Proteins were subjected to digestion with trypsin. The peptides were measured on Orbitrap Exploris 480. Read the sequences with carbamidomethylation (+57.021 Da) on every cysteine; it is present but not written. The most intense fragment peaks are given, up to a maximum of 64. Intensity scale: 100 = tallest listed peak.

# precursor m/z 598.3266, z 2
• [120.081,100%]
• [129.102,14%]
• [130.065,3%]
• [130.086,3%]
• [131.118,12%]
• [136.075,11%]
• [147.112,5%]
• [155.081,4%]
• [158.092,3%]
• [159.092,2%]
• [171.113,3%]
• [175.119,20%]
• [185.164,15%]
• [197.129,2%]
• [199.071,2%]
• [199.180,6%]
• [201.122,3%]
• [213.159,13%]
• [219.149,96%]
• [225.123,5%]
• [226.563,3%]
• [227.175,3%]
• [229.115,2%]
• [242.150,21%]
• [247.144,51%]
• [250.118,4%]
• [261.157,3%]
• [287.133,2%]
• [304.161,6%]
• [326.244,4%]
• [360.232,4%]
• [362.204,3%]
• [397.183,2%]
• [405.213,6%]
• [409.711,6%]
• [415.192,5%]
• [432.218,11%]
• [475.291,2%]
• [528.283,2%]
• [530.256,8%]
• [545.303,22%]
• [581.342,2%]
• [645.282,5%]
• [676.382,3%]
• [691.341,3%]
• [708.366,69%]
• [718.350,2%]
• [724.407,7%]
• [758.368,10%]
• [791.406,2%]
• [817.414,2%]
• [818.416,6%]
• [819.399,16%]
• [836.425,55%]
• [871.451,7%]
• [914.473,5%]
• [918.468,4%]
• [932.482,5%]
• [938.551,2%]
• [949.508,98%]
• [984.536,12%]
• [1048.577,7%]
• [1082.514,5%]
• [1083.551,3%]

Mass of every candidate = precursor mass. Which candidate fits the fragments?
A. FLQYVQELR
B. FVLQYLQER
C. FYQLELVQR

B, which is FVLQYLQER. Per candidate, the matched b and y ions number 4 for A, 10 for B and 2 for C.

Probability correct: 0.99
Marked peaks: 120.081 is imm(F); 949.508 is y7; 219.149 is a2; 708.366 is y5; 836.425 is y6; 247.144 is b2; 545.303 is y4; 175.119 is y1; 819.399 is y6-NH3; 185.164 is int VL-CO; 213.159 is int VL; 136.075 is imm(Y); 432.218 is y3; 1048.577 is y8; 409.711 is y6-H2O²⁺; 304.161 is y2; 818.416 is y6-H2O; 932.482 is y7-NH3; 415.192 is y3-NH3; 360.232 is b3; 158.092 is y1-NH3; 691.341 is y5-NH3; 287.133 is y2-NH3
Likely interfering peptide: IGAYDGIMSLR, 2+, precursor 598.31. Ions: 171.113 is b2; 242.150 is b3; 405.213 is b4; 676.382 is y6; 791.406 is y7